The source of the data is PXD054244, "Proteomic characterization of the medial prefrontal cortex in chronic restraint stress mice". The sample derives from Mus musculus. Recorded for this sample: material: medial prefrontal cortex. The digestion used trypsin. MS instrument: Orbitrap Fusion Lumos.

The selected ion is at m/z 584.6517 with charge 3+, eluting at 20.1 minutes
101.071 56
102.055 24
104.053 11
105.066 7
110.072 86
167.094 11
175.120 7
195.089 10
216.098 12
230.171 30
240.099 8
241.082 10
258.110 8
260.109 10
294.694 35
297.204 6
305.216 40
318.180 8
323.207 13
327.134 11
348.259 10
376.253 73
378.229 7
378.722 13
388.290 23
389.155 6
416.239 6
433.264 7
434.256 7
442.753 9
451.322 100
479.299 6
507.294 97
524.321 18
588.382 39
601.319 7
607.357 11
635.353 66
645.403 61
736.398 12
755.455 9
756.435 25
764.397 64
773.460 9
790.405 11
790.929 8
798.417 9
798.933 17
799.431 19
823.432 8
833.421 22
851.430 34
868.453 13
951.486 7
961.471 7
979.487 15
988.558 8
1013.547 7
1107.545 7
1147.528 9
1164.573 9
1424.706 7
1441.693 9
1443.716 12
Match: (+304.21)-AMQESQQGHK(+304.21)
Certainty: very high
Calculated mass: 1750.9281 Da | Precursor mass error: +2.9 ppm | Share of listed intensity explained: 78% | Backbone bonds with an ion: 9 of 9 | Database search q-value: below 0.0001 | Protein match: SH3 and multiple ankyrin repeat domains protein 2 (Shank2, Q80Z38) | Protein positions: 851-860 | Protein's organism: Mus musculus | Measured neutral mass: 1750.933 Da
Fragment ions: 101.07 Q immonium, 102.06 E immonium, 104.05 M immonium, 110.07 H immonium, 167.09 GH-CO internal, 195.09 GH internal, 216.10 SQ internal, 240.10 QE-H2O internal, 258.11 QE internal, 260.11 MQ internal, 294.69 y2 2+, 305.22 tag ion, 323.21 y3 2+, 348.26 a1, 376.25 b1, 378.72 y4-NH3 2+, 442.75 y5-NH3 2+, 451.32 y1, 479.30 a2, 507.29 b2, 588.38 y2, 607.36 a3, 635.35 b3, 645.40 y3, 736.40 a4, 755.46 y4-H2O, 756.44 y4-NH3, 764.40 b4, 773.46 y4, 823.43 a5, 833.42 b5-H2O, 851.43 b5, 961.47 b6-H2O, 979.49 b6, 988.56 y6, 1107.55 b7, 1164.57 b8